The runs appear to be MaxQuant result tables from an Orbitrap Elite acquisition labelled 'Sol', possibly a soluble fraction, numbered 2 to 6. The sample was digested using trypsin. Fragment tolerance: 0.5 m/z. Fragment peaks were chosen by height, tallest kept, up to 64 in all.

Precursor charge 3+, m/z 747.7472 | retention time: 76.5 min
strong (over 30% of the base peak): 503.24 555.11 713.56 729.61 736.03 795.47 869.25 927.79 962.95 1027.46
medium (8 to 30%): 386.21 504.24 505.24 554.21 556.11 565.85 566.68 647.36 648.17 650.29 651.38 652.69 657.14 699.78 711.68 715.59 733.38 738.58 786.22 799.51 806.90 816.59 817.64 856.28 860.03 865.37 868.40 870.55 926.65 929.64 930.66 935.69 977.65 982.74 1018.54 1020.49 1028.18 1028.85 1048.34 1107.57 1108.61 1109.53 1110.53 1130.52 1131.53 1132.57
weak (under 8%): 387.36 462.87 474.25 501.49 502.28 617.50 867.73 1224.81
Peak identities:
715.59 y7
816.59 y8 +T
929.64 y9 +L
1028.85 y10 +V
565.85 y11(2+) +T
806.90 y15(2+)
870.55 y16(2+) +K
502.28 b5
713.56 b13(2+)
856.28 b16(2+) +TAL
1048.34 b20(2+)
982.74 b19-H2O(2+)
657.14 b12(2+) or y18(3+)
799.51 b15(2+) or y8-NH3
817.64 y8 13C
930.66 y9 13C
ID: GSEDLKKHGC[Carbamidomethyl]TVLTALGTILK
Match confidence: 99%
Share of listed intensity explained: 20%
Neutral mass: 2240.220 Da
Stretches of unproven order: G1-L5, K7-C10, A15-L16, G17-L20